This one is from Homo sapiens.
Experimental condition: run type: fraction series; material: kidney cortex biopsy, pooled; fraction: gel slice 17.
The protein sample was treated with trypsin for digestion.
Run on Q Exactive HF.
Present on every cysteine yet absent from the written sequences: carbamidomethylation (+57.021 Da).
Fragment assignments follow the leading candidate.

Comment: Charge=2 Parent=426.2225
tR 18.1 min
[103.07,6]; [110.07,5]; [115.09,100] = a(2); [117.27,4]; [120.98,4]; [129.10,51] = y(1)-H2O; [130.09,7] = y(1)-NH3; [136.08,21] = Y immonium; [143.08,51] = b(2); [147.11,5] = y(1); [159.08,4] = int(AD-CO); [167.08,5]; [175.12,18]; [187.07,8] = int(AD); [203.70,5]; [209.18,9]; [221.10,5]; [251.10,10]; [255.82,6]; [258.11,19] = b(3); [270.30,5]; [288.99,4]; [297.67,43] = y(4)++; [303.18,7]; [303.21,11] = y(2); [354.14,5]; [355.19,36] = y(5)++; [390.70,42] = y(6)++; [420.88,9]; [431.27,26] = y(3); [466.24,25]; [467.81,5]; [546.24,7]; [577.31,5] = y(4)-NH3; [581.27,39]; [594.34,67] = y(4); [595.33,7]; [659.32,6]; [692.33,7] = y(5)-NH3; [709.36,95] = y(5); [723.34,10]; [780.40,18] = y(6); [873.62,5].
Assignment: AADYQRK, 99%
Modifications: none | Molecular formula: C36H58N12O12 | Monoisotopic mass: 850.4297 Da | Mass error: +0.9 ppm | Intensity explained: 75% | Backbone bonds with an ion: 6 of 6 | Protein: Syntaxin-7 (STX7, O15400) | Taxon: Homo sapiens | Observed mass: 850.430 Da